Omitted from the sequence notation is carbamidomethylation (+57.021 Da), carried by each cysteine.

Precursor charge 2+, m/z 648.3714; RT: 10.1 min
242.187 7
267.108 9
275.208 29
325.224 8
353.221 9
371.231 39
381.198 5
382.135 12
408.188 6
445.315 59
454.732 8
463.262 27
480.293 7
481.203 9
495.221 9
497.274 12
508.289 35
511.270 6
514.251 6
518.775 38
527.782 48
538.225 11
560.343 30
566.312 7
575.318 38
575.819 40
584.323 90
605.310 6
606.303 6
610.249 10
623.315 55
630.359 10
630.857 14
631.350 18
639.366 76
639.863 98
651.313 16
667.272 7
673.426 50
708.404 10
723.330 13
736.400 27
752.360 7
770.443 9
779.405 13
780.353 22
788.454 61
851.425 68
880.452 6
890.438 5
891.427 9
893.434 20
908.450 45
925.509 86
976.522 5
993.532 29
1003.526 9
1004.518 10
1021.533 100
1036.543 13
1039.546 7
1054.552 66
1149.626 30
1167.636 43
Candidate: KLEHDIDGLKK (prob. 0.99)
PTMs: none
Elemental formula: C57H98N16O18
Calculated mass: 1294.7245 Da
Precursor mass error: +2.9 ppm
Intensity explained: 87%
Bonds covered: 10 of 10
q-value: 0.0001
Order not shown by the fragments: none
Peak annotations:
b2 242.187
int EH 267.108
y2 275.208
b3-H2O 353.221
b3 371.231
int EHD 382.135
y4 445.315
b8^2 454.732
y8^2 463.262
a4 480.293
int HDID 481.203
int LEHD 495.221
b4 508.289
b9^2 511.270
y9-H2O^2 518.775
y9^2 527.782
y5 560.343
b10-H2O^2 566.312
b10^2 575.318
b10^2 13C 575.819
y10^2 584.323
b5-H2O 605.310
b5 623.315
parent-H2O^2 639.366
parent-NH3^2 639.863
y6 673.426
a6 708.404
b6 736.400
y7-H2O 770.443
y7 788.454
b7 851.425
a8 880.452
b8-H2O 890.438
b8-NH3 891.427
b8 908.450
y8 925.509
a9 993.532
b9-H2O 1003.526
b9-NH3 1004.518
b9 1021.533
y9-H2O 1036.543
y9 1054.552
b10 1149.626
y10 1167.636

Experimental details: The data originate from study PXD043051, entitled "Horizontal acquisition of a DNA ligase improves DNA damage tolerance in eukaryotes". This sample is of Adineta vaga origin. Recorded for this sample: material: whole animal soluble protein extract. Peptides were produced with trypsin as the protease. Mass spectrometer used: timsTOF Pro.